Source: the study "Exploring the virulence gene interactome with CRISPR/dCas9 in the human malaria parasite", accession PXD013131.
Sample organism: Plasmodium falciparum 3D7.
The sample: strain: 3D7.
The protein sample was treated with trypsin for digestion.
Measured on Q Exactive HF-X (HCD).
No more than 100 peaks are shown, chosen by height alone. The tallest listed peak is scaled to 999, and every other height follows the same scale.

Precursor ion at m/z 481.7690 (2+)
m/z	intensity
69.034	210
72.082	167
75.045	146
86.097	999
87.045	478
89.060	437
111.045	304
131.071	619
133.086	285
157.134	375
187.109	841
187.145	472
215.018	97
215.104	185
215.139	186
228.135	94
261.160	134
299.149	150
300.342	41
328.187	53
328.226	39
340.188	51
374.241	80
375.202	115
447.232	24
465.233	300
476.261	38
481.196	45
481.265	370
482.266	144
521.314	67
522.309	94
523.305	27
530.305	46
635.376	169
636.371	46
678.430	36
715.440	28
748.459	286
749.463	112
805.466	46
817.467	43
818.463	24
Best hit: DVLNFLNK
Confidence in the match: 95%
Not ruled out: none in contention
PTMs: none | Calculated mass: 961.5233 Da | Intensity explained: 30% | Backbone bonds with an ion: 5 of 7 | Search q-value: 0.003 | Source protein: RNA-binding protein, putative (PF3D7_1405900, A0A144A153) | Species: Plasmodium falciparum | Neutral mass: 961.523 Da
Fragment annotation: 72.082 (V immonium), 86.097 (L/I immonium), 187.109 (a2), 215.104 (b2), 261.160 (y2), 328.187 (b3), 374.241 (y3), 521.314 (y4)